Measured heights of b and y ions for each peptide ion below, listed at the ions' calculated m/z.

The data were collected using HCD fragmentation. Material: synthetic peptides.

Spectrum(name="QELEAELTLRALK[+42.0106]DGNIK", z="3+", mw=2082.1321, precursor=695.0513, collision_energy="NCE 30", mz=[978.0440, 969.0206, 913.5227, 900.5149, 856.9807, 829.4778, 792.4594, 756.9409, 716.3937, 692.4196, 635.8775, 585.3537, 546.2882, 528.8116, 431.2613, 371.1925, 260.1969, 258.1085, 147.1128], h=[13, 2, 68, 3, 64, 3, 100, 44, 5, 35, 25, 7, 3, 3, 15, 5, 5, 11, 9], ann=["y17++", "b17++", "y16++", "y8", "y15++", "y7", "y14++", "y13++", "y6", "y12++", "y11++", "y10++", "y5", "y9++", "y4", "b3", "y2", "b2", "y1"])

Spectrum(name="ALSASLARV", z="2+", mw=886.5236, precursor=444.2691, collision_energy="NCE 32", mz=[816.4938, 703.4097, 616.3777, 545.3406, 458.3085, 345.2245, 343.1976, 274.1874, 272.1605, 185.1284], h=[2, 100, 20, 34, 8, 8, 5, 2, 5, 20], ann=["y8", "y7", "y6", "y5", "y4", "y3", "b4", "y2", "b3", "b2"])

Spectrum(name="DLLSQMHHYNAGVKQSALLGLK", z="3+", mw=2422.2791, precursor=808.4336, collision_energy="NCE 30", mz=[1466.6846, 1298.7791, 1239.5575, 1184.7361, 1139.0941, 1125.5146, 1113.6990, 1098.0913, 1082.5520, 1054.0413, 1041.5493, 998.0333, 997.4993, 962.4512, 957.6091, 940.9572, 934.0040, 905.4387, 868.4838, 861.9227, 829.5142, 825.3923, 799.9543, 797.8934, 733.8459, 731.4248, 701.4556, 688.3334, 684.3117, 655.8010, 649.8932, 620.2824, 614.4236, 592.8717, 563.2609, 543.3865, 479.3082, 430.3024, 429.2344, 342.2024, 317.2183, 260.1969, 229.1183, 147.1128], h=[7, 5, 8, 8, 8, 7, 12, 35, 12, 9, 86, 24, 9, 12, 35, 12, 41, 5, 49, 14, 42, 16, 55, 7, 16, 27, 34, 7, 43, 15, 8, 22, 8, 12, 5, 12, 24, 24, 11, 32, 39, 15, 100, 53], ann=["b13", "y13", "b10", "y12", "b21++", "b9", "y11", "y20++", "b20++", "b19++", "y19++", "y18++", "b18++", "b8", "y9", "b17++", "y17++", "b16++", "y16++", "b15++", "y8", "b7", "y15++", "b14++", "b13++", "y14++", "y7", "b6", "b12++", "b11++", "y13++", "b10++", "y6", "y12++", "b9++", "y5", "y9++", "y4", "b4", "b3", "y3", "y2", "b2", "y1"])

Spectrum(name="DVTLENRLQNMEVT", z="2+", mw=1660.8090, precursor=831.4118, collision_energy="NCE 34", mz=[1443.6897, 1314.6471, 1233.5892, 1183.6066, 1104.5466, 1069.5636, 941.5051, 828.4210, 657.8271, 592.3069, 535.2855, 429.2344, 316.1503, 219.1339, 215.1026, 120.0655], h=[52, 24, 15, 63, 23, 79, 51, 46, 25, 46, 18, 15, 99, 61, 100, 48], ann=["b12", "b11", "y10", "b10", "y9", "b9", "b8", "b7", "b11++", "b10++", "b9++", "b4", "b3", "y2", "b2", "y1"])